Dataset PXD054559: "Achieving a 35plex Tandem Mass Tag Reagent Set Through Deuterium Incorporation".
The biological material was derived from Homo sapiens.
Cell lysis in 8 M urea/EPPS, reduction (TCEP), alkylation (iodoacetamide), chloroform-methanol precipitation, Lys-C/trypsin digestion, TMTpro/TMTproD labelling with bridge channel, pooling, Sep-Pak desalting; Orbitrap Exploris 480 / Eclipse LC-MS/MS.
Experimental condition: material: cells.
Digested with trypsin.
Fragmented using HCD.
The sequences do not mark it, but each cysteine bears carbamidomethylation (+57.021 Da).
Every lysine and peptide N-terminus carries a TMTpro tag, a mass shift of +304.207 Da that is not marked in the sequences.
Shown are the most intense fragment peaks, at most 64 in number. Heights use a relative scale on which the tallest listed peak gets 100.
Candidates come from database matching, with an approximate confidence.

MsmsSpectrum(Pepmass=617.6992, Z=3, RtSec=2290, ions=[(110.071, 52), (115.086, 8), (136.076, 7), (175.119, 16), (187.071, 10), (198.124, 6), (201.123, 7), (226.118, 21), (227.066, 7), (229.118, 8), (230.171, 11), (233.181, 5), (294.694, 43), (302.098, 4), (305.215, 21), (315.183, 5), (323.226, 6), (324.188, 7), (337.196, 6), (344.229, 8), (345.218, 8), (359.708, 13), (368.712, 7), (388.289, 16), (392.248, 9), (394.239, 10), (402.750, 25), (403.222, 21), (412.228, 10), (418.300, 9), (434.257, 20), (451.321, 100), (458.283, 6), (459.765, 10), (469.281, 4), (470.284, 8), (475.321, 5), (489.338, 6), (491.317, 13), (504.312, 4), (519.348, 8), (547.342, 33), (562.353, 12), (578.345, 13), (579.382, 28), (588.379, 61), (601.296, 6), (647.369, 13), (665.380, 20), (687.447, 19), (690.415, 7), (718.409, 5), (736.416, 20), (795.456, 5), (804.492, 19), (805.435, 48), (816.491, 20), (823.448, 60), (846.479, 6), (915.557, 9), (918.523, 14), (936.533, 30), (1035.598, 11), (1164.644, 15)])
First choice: SVSSASLVEVHK, confident, 99%
Precursor error: -0.0 ppm
Intensity explained: 60%
Termini: one end was not made by the enzyme
Stretches of unproven order: none
Identified fragments: 451.321: y1+, 588.379: y2+, 294.694: y2++, 687.447: y3+, 344.229: y3++, 816.491: y4+, 915.557: y5+, 458.283: y5++, 392.248: b1+, 491.317: b2+, 578.345: b3+, 665.380: b4+, 736.416: b5+, 823.448: b6+, 936.533: b7+, 1035.598: b8+, 1164.644: b9+, 647.369: b4-H2O+, 718.409: b5-H2O+, 805.435: b6-H2O+, 918.523: b7-H2O+, 795.456: a6+, 201.123: SL internal, 229.118: VE internal, 110.071: imm(H), 305.215: intact tag